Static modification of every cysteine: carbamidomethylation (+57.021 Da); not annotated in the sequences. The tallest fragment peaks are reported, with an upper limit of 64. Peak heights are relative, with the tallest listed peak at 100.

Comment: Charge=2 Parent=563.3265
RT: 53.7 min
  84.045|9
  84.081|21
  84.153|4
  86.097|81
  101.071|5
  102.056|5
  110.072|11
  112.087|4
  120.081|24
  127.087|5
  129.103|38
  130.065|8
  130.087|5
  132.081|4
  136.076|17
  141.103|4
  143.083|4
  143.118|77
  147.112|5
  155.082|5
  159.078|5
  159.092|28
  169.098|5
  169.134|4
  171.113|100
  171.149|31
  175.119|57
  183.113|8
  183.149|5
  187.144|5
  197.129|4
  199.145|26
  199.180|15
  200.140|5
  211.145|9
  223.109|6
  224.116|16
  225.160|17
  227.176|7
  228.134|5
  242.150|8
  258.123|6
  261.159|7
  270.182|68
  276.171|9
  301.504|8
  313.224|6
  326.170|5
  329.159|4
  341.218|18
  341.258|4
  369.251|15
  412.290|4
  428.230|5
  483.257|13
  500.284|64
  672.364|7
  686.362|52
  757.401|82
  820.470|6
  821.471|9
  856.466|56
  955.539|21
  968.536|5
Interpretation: AVVVAWPLDR
Probability: 99%
PTMs: none
Mass error: +3.7 ppm
Cleavages seen: 6 of 9
Protein: Signal peptidase I (lepB, A0ABY6ILV6)
Location: 241-250
Organism: Streptomyces peucetius
What each peak is: [(175.119, "y1"), (500.284, "y4"), (686.362, "y5"), (757.401, "y6"), (856.466, "y7"), (955.539, "y8"), (171.113, "b2"), (270.182, "b3"), (369.251, "b4"), (483.257, "y4-NH3"), (143.118, "a2"), (341.258, "a4"), (171.149, "int(VV-CO)"), (183.149, "int(PL-CO)"), (199.145, "int(VV)"), (211.145, "int(PL)"), (258.123, "int(AW)"), (326.170, "int(PLD)"), (86.097, "imm(L/I)"), (112.087, "imm(R-NH3)"), (159.092, "imm(W)")]

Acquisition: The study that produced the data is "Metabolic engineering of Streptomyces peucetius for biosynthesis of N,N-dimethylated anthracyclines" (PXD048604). Organism(s): Streptomyces peucetius subsp. caesius. Digestion enzyme: trypsin. Spectra were acquired by HCD fragmentation; the instrument was Q Exactive HF.